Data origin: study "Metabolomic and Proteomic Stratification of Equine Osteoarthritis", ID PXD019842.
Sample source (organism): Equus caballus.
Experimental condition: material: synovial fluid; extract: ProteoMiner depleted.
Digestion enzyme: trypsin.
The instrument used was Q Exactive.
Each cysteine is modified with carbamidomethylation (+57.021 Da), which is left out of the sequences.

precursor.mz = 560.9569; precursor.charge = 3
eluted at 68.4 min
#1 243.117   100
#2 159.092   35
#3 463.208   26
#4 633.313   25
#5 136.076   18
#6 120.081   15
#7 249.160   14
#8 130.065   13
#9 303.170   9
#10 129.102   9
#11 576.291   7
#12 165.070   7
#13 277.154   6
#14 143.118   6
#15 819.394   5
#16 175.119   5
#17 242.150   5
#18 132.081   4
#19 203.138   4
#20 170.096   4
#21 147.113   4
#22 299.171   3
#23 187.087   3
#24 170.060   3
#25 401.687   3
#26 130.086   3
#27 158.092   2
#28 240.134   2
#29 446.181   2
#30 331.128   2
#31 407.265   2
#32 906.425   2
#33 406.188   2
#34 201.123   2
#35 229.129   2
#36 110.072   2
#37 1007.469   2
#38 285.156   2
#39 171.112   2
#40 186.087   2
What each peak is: immonium Y at 136.076; int. GL-CO at 143.118; y1-NH3 at 158.092; immonium W at 159.092; int. GL at 171.112; y1 at 175.119; int. QG at 186.087; int. VT at 201.123; y2-NH3 at 229.129; int. LQ at 242.150; a2 at 249.160; b2 at 277.154; int. QGV at 285.156; int. LQG at 299.171; y7-NH3++ at 401.687; y3 at 406.188; y4-NH3 at 446.181; y4 at 463.208; y5 at 576.291; y6 at 633.313; y7 at 819.394; y8 at 906.425; y9 at 1007.469
Putative peptide: YILQGVTSWGLGCAR (99%)
Chemical formula: C75H117N21O21S
Monoisotopic mass: 1679.8454 Da
Error: +2.1 ppm
Intensity explained: 49%
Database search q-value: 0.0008
Source protein: Plasminogen (PLG, P80010)
Residues: 300-314